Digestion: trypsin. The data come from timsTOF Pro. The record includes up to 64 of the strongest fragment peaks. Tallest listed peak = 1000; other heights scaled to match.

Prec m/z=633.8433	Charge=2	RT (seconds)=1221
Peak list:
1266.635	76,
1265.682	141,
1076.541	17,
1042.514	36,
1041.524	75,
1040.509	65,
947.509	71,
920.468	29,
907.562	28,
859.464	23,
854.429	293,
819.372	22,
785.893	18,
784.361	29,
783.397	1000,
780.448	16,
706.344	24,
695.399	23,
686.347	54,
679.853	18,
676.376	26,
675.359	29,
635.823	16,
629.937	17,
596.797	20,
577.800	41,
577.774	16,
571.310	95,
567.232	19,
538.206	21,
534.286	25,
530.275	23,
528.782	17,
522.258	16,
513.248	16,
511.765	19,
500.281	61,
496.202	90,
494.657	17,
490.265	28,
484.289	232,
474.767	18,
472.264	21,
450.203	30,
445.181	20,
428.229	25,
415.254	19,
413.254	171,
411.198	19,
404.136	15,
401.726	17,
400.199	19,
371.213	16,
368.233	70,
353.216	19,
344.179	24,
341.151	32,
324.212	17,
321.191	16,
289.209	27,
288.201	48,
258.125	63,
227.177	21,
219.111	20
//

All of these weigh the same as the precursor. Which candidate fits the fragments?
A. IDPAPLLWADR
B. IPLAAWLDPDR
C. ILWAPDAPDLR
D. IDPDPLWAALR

It's C: ILWAPDAPDLR. Tally of matched b and y ions: 0 for A, 1 for B, 10 for C and 1 for D.

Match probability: 99%
Marked peaks: 288.201 y2; 500.281 y4; 571.310 y5; 686.347 y6; 783.397 y7; 854.429 y8; 1040.509 y9; 227.177 b2; 413.254 b3; 484.289 b4; 496.202 int. PDAPD